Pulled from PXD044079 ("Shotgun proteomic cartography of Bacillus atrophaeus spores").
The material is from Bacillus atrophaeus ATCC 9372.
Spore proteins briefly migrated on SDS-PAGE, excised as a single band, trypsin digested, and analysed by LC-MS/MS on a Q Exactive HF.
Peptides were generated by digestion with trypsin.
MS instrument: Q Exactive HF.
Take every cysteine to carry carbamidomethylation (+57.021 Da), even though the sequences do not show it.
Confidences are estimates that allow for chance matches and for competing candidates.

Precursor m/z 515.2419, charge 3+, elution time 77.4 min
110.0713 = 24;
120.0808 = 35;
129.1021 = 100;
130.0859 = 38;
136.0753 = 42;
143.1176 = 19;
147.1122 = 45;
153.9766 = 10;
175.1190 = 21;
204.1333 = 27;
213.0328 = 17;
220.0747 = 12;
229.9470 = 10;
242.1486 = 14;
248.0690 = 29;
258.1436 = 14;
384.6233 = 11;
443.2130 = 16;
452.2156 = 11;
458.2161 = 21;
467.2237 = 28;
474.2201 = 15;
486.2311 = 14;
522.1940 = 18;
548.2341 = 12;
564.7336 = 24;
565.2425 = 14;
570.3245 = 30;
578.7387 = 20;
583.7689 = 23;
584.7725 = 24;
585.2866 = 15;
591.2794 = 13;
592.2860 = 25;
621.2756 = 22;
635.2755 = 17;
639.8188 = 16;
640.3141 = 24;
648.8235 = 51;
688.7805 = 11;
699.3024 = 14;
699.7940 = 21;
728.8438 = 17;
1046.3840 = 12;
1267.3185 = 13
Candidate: SCLNGESGISLIQK + a calcium ion in place of two protons (+37.947 Da) (site open) (prob. 0.40)
Measured neutral mass: 1542.704 Da
What each peak is:
110.0713 = 24 (unknown);
120.0808 = 35 (unknown);
129.1021 = 100 (y1-H2O);
130.0859 = 38 (y1-NH3);
136.0753 = 42 (unknown);
143.1176 = 19 (unknown);
147.1122 = 45 (y1);
153.9766 = 10 (unknown);
175.1190 = 21 (unknown);
204.1333 = 27 (unknown);
213.0328 = 17 (unknown);
220.0747 = 12 (a2);
229.9470 = 10 (unknown);
242.1486 = 14 (unknown);
248.0690 = 29 (b2);
258.1436 = 14 (y2-NH3);
384.6233 = 11 (unknown);
443.2130 = 16 (unknown);
452.2156 = 11 (unknown);
458.2161 = 21 (unknown);
467.2237 = 28 (unknown);
474.2201 = 15 (unknown);
486.2311 = 14 (y13+++);
522.1940 = 18 (unknown);
548.2341 = 12 (unknown);
564.7336 = 24 (unknown);
565.2425 = 14 (unknown);
570.3245 = 30 (unknown);
578.7387 = 20 (unknown);
583.7689 = 23 (y11-NH3++);
584.7725 = 24 (unknown);
585.2866 = 15 (unknown);
591.2794 = 13 (unknown);
592.2860 = 25 (y11++);
621.2756 = 22 (unknown);
635.2755 = 17 (unknown);
639.8188 = 16 (y12-H2O++);
640.3141 = 24 (y12-NH3++);
648.8235 = 51 (y12++);
688.7805 = 11 (unknown);
699.3024 = 14 (unknown);
699.7940 = 21 (unknown);
728.8438 = 17 (y13++);
1046.3840 = 12 (unknown);
1267.3185 = 13 (unknown)